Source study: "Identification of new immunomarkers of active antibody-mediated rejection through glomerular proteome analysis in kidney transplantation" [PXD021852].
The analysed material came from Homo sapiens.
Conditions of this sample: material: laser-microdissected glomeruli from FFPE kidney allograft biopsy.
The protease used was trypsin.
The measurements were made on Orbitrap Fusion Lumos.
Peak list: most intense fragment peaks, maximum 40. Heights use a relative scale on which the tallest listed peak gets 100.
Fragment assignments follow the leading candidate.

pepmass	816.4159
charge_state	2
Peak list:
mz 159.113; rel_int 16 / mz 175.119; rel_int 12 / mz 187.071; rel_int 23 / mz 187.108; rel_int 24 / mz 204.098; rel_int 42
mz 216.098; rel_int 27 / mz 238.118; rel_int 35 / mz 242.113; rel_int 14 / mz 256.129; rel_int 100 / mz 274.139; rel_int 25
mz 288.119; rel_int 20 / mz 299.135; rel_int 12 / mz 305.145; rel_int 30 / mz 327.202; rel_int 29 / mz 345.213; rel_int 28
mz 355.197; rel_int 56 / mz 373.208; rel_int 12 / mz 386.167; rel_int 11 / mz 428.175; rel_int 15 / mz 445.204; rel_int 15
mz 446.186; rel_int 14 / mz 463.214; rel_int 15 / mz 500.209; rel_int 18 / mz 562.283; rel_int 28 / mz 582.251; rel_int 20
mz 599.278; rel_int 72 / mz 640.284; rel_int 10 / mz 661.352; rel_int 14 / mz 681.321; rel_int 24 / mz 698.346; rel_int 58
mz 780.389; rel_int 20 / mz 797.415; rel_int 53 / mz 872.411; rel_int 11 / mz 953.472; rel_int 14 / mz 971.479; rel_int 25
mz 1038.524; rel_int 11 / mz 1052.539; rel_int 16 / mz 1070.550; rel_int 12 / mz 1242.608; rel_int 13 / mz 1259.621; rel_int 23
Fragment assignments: {"204.10": "y2 +NA", "305.15": "y3 +T", "463.21": "y5 +GT", "562.28": "y6 +V", "661.35": "y7 +V", "1259.62": "y13", "187.11": "b2 +VS", "274.14": "b3 +S", "373.21": "b4 +V", "872.41": "b9", "971.48": "b10 +V", "1070.55": "b11 +V", "187.07": "y2-NH3", "288.12": "y3-NH3", "445.20": "y5-H2O", "446.19": "y5-NH3", "256.13": "b3-H2O", "355.20": "b4-H2O", "953.47": "b10-H2O", "1052.54": "b11-H2O", "159.11": "a2", "345.21": "a4", "216.10": "internal TN", "299.14": "internal PSN", "386.17": "internal PSNS", "500.21": "internal PSNSN", "599.28": "internal PSNSNV"}
Candidate: VSSVPSNSNVVVGTTNA
Match confidence: 99%
Competing matches: none found
Error: +0.6 ppm
Matched intensity: 69%
Bond coverage: 9 of 16
Protein match: Keratin, type II cuticular Hb6 (KRT86, O43790)
Taxon: Homo sapiens
Precursor neutral mass: 1630.817 Da